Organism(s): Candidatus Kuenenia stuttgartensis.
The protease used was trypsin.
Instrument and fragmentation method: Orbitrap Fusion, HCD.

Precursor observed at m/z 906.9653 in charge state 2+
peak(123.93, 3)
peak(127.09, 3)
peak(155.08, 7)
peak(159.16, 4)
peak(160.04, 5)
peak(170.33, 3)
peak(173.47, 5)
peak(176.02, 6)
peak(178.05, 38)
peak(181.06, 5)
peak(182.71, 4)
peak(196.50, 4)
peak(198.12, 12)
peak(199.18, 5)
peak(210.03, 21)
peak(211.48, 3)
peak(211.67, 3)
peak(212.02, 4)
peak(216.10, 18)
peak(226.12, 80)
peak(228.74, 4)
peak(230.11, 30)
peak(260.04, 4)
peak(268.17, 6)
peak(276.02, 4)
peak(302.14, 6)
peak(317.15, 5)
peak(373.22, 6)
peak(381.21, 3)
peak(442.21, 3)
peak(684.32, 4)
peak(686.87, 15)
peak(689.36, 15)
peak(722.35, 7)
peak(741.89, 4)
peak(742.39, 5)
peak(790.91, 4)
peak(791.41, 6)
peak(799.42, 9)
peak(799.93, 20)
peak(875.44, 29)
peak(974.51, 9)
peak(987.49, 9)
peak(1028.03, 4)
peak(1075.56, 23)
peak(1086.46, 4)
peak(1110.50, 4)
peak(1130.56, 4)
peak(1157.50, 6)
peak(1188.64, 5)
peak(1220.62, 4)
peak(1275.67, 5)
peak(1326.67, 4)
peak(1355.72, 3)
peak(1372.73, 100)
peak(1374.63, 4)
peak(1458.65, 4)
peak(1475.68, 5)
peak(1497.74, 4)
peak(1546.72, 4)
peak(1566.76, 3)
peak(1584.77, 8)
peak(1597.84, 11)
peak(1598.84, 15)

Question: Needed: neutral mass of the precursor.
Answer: Multiplying (m/z − 1.00728) by 2 gives a neutral mass of 1811.916 Da.

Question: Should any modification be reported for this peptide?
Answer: Negative.

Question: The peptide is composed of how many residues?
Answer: Residues: 17.

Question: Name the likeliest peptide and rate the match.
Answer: SQPQPSITVWGTGTPTR (firm, 99%)

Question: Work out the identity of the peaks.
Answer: y3+ = 373.22, y7+ = 689.36, y8+ = 875.44, y9+ = 974.51, y10+ = 1075.56, y11+ = 1188.64, y12+ = 1275.67, y13+ = 1372.73, y13++ = 686.87, y15+ = 1597.84, y15++ = 799.42, b2+ = 216.10, y14-H2O++ = 741.89, y15-NH3++ = 790.91, internal GTGT = 317.15, y14-H2O++ isotope = 742.39, y15-NH3++ isotope = 791.41, y15+ isotope = 1598.84